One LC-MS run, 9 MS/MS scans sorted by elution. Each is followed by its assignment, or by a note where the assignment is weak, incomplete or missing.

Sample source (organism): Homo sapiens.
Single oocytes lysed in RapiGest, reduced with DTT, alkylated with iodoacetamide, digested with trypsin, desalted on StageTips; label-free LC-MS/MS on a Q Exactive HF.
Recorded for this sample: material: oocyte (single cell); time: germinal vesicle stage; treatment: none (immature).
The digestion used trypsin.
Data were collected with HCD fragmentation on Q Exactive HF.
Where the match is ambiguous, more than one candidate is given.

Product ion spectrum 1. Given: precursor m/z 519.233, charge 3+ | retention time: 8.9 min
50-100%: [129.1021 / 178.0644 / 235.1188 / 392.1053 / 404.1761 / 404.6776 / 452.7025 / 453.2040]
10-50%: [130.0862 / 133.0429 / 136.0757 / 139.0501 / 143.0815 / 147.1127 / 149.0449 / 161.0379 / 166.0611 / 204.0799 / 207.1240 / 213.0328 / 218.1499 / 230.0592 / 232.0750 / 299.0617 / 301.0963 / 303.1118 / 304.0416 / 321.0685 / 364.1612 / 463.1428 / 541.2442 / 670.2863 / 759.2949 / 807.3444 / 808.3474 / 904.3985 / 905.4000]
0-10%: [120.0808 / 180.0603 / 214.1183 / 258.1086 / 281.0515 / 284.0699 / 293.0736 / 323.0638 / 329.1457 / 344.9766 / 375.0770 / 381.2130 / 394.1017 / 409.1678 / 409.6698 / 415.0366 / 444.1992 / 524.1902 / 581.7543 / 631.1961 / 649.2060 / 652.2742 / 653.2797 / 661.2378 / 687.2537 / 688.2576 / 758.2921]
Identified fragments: none made
Best match: no peptide assigned

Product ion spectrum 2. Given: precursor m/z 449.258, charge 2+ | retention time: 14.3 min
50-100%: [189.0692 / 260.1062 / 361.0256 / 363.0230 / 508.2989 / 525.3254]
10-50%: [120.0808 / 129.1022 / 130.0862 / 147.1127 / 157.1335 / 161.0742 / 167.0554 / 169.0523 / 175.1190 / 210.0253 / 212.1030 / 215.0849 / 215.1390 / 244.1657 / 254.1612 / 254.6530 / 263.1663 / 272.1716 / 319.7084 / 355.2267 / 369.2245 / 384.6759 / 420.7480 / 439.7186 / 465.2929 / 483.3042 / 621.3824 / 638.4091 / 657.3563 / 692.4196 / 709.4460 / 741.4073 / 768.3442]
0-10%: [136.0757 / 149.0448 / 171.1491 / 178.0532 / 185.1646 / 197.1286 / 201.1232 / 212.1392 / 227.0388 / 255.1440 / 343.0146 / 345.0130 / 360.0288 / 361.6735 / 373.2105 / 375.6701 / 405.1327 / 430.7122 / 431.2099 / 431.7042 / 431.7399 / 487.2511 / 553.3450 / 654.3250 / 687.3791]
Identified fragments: y1 175.12 | y2 272.17 | y4 525.33 | y4²⁺ 263.17 | y5 638.41 | y5²⁺ 319.71 | y6 709.45 | y6²⁺ 355.23 | y7²⁺ 420.75 | b2 189.07 | b3 260.11 | y2-H2O 254.16 | y2-NH3 255.14 | y4-NH3 508.30 | y4-NH3²⁺ 254.65 | y5-NH3 621.38 | y6-NH3 692.42 | a2 161.07
Best match: GMALPRPR
Reliability: 0.99
PTMs: none
Formula: C38H68N14O9S
Cleavages seen: 6 of 7
Protein: Major vault protein (MVP, Q14764)
Position in protein: 616-623

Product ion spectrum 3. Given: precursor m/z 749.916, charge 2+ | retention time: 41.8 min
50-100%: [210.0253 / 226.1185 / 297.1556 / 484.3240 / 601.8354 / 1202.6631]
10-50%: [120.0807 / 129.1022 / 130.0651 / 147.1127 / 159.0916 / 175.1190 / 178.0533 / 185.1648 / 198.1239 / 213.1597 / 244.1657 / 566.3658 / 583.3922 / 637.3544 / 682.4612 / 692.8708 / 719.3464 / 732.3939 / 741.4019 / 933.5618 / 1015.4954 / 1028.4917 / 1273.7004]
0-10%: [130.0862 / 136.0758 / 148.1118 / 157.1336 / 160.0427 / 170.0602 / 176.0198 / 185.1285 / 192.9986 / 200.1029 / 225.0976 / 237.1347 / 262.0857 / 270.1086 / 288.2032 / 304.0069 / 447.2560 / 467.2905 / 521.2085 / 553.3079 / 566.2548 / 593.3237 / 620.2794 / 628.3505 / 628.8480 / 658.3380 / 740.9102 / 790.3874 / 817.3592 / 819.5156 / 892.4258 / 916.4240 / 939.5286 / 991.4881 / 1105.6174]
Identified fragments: y1 175.12 | y2 288.20 | y4 484.32 | y5 583.39 | y6 682.46 | y7 819.52 | y8 933.56 | y10 1105.62 | y10²⁺ 553.31 | y11 1202.66 | y11²⁺ 601.84 | y12 1273.70 | y12²⁺ 637.35 | b2 226.12 | b3 297.16 | b6 566.25 | b8 817.36 | b9 916.42 | b10 1015.50 | y5-NH3 566.37 | y11-NH3²⁺ 593.32 | y12-H2O²⁺ 628.35 | y13-NH3²⁺ 692.87 | a2 198.12 | prec-H2O²⁺ 740.91 | prec-NH3²⁺ 741.40 | int. VL-CO 185.16 | int. QA 200.10 | int. VL 213.16 | int. HV 237.13 | int. PGD 270.11 | int. PGDNH 521.21 | int. PGDNHV 620.28 | y12-H2O²⁺+i 628.85
Best match: PQAPGDNHVVPVLR
Reliability: 0.90
PTMs: none
Formula: C66H107N21O19
Cleavages seen: 10 of 13
Protein: Major vault protein (MVP, Q14764)
Position in protein: 880-893

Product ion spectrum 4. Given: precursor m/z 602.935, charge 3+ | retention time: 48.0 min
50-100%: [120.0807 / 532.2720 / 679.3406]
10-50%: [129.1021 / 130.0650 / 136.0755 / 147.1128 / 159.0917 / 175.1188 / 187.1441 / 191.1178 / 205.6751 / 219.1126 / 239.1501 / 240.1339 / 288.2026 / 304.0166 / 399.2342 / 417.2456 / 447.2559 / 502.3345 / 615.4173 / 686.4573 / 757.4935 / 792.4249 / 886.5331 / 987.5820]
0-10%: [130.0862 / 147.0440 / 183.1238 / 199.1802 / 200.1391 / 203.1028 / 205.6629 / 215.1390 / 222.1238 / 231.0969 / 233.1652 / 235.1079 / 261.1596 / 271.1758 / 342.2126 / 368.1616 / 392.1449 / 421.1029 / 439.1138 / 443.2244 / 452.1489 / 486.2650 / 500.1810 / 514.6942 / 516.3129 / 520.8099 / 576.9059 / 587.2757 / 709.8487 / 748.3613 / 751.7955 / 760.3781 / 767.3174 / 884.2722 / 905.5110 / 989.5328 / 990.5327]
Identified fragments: y1 175.12 | y2 288.20 | y3 417.25 | y4 532.27 | y5 679.34 | y6 792.42 | y7 905.51 | b3 439.11 | y2-NH3 271.18 | y3-H2O 399.23 | b2-H2O 239.15 | b2-NH3 240.13 | b2-H2O²⁺ 120.08 | b3-H2O 421.10 | b8-H2O 884.27 | int. LF-CO 233.17 | int. LF 261.16 | int. FDE 392.14 | imm Y 136.08
Best match: QKEGYGDALLFDELR + an iron(III) ion in place of three protons (+52.911 Da) (site open)
Reliability: 0.90
Protein: Inactive protein-arginine deiminase type-6 (PADI6, Q6TGC4)
Position in protein: 518-532

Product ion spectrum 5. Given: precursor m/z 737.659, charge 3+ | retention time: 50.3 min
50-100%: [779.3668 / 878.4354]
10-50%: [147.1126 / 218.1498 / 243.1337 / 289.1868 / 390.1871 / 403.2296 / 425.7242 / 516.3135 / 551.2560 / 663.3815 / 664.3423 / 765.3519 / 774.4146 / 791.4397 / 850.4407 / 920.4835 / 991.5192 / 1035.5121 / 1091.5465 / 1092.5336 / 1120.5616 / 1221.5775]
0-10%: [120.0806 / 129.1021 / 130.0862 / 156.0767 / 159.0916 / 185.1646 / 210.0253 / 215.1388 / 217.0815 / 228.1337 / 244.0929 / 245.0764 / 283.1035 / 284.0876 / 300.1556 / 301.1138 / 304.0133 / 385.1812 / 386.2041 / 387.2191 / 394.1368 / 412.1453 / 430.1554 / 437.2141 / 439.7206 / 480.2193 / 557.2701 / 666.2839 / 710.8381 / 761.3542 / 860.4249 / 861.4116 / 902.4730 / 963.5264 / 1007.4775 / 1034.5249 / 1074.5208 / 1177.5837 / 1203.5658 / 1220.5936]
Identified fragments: b5 430.16 | b3-H2O 284.09 | b5-H2O 412.15 | imm F 120.08
Best match: ADDAGLETPLC[Carbamidomethyl]SEQFGSGEAR isolated at M+1
Reliability: 0.50
Runners-up: ADDAGLETPLC[Carbamidomethyl]SEQ[Deamidated]FGSGEAR (prob. 0.05)
Either deamidation, or the instrument picked a heavier isotope.

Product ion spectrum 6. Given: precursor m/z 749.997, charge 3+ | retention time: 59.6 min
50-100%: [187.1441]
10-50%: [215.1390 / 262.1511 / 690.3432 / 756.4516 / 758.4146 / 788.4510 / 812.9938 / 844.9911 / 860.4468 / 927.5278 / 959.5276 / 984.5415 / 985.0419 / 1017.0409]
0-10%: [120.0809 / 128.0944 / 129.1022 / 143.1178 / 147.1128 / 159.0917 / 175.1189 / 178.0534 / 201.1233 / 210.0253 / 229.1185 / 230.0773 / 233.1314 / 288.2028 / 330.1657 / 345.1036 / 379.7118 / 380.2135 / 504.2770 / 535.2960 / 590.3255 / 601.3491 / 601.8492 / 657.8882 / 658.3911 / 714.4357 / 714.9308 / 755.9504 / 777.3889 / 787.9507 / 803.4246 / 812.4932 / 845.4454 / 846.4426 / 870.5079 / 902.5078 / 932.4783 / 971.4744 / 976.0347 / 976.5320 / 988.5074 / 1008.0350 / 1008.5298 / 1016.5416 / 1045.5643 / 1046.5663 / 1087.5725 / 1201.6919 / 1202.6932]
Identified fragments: y1 175.12 | y2 288.20 | y4 504.28 | y6 690.34 | y7 803.42 | y8 860.45 | y9 988.51 | y10 1087.57 | y9-NH3 971.47 | imm F 120.08
Best match: KSVFDGDDLMVQGLGESELR plus an iron(III) ion in place of three protons (+52.911 Da), site not determined
Reliability: 0.40

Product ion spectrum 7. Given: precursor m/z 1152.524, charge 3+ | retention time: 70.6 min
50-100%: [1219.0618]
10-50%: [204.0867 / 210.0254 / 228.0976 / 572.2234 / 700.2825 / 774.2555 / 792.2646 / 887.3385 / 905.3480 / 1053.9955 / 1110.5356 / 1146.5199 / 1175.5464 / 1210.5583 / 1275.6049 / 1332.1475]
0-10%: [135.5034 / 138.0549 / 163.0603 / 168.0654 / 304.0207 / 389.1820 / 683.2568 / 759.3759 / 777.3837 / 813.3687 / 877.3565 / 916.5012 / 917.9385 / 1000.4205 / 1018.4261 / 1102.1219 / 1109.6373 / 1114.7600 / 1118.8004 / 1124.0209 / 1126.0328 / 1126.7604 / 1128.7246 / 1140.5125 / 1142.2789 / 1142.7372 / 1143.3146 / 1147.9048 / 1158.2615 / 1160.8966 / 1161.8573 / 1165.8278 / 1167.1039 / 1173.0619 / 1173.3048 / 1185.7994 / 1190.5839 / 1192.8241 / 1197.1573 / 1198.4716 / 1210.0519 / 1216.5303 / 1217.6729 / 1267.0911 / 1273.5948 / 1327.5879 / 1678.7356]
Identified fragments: y20²⁺ 1219.06 | y21²⁺ 1275.60 | y22²⁺ 1332.15 | b18²⁺ 1054.00 | y20-H2O²⁺ 1210.05 | y21-NH3²⁺ 1267.09 | b11-H2O 1210.56
Best match: WDDSGNDIIVLAKQMC[Carbamidomethyl]M[Oxidation]IMMEMTDFTRGK isolated at M+3
Reliability: 0.15
Runners-up: WDDSGNDIIVLAKQM[Oxidation]C[Carbamidomethyl]MIMMEMTDFTRGK isolated at M+3 (prob. 0.15); WDDSGNDIIVLAKQMC[Carbamidomethyl]MIMM[Oxidation]EMTDFTRGK isolated at M+3 (prob. 0.10); WDDSGNDIIVLAKQMC[Carbamidomethyl]MIM[Oxidation]MEMTDFTRGK isolated at M+3 (prob. 0.10)
Localization is not certain.

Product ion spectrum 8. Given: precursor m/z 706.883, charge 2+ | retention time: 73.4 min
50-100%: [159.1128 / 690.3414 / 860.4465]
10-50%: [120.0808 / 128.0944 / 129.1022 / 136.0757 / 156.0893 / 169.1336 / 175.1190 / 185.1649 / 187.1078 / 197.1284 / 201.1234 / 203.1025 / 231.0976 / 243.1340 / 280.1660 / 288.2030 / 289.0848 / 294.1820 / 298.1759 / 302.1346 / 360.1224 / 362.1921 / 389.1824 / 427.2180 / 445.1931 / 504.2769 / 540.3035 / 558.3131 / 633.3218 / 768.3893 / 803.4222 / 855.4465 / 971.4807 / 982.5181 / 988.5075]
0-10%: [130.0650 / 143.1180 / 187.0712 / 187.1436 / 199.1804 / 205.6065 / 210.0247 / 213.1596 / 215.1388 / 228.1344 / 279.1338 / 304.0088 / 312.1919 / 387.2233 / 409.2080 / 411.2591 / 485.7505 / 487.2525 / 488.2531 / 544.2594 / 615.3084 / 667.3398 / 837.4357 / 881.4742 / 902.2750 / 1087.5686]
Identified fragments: y3 362.19 | y5 558.31 | b2 187.11 | b3 302.13 | b5 544.26 | b8 855.45 | y2-H2O 243.13 | y5-H2O 540.30 | b8-H2O 837.44 | a2 159.11 | int. PVT-H2O 280.17 | int. PTI-H2O 294.18 | int. PVT 298.18 | int. PTI 312.19 | int. TIPV 411.26 | int. PVTE 427.22 | int. SDIE 445.19
Best match: VSDIEPTIPVTEL
Reliability: 0.75

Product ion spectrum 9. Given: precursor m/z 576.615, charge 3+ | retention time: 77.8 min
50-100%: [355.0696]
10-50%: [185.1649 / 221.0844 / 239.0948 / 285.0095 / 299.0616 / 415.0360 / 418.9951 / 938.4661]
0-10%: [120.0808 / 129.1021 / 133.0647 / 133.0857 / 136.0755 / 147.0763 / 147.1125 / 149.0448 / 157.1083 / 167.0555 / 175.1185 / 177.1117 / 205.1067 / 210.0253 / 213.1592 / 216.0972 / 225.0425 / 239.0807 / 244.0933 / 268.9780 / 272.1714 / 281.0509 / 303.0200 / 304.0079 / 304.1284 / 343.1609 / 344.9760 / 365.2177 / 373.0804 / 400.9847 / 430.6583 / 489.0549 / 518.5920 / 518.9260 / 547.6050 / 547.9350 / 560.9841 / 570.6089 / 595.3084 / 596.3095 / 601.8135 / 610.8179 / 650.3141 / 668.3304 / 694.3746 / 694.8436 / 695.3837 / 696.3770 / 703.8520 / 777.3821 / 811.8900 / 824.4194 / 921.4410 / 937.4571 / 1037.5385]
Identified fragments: y1 175.12 | y2 272.17 | y11²⁺ 668.33 | y12²⁺ 703.85 | y13²⁺ 777.38 | y13³⁺ 518.59 | y14³⁺ 547.61 | y1-H2O 157.11 | y12-H2O²⁺ 694.84 | y14-H2O²⁺ 811.89 | b3-H2O 304.13 | a2 147.08 | prec-H2O³⁺ 570.61 | imm F 120.08 | y13³⁺+i 518.93 | y14³⁺+i 547.94
Best match: SSFADISNLLQIEPR plus a calcium ion in place of two protons (+37.947 Da), site not determined
Reliability: 0.40